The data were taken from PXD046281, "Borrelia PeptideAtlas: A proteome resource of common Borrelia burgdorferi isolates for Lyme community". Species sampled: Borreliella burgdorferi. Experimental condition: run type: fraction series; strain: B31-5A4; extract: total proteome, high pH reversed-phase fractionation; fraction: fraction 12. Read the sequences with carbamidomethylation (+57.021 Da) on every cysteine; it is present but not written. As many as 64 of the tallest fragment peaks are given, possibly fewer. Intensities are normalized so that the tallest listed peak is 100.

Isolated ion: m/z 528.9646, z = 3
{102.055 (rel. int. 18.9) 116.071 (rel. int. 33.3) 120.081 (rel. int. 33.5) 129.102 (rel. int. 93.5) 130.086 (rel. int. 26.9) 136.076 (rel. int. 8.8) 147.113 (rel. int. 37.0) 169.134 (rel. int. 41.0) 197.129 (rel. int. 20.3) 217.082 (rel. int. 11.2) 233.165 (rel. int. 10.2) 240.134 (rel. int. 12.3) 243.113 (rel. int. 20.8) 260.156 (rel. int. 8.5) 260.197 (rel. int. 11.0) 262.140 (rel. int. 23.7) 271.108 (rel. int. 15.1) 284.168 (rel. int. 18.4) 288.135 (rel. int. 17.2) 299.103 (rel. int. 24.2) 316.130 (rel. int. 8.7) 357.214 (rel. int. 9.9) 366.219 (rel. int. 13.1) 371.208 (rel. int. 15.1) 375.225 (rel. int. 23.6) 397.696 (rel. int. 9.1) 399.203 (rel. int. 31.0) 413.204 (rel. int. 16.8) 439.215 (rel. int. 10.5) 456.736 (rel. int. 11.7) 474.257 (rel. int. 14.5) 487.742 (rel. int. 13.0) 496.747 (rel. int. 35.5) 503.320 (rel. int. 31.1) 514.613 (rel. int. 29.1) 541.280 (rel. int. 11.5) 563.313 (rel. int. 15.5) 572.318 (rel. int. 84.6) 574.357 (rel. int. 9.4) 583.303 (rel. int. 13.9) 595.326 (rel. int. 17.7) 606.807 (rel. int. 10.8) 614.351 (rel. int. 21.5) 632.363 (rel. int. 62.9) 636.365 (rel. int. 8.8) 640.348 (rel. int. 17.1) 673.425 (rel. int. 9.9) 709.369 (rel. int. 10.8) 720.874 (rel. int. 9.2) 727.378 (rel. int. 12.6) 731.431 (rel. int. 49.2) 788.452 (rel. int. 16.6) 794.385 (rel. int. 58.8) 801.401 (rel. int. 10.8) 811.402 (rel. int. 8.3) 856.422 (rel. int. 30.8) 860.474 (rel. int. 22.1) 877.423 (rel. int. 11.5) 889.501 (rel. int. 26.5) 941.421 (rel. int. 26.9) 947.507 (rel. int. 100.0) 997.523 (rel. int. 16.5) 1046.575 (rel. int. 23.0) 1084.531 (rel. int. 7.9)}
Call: no confident match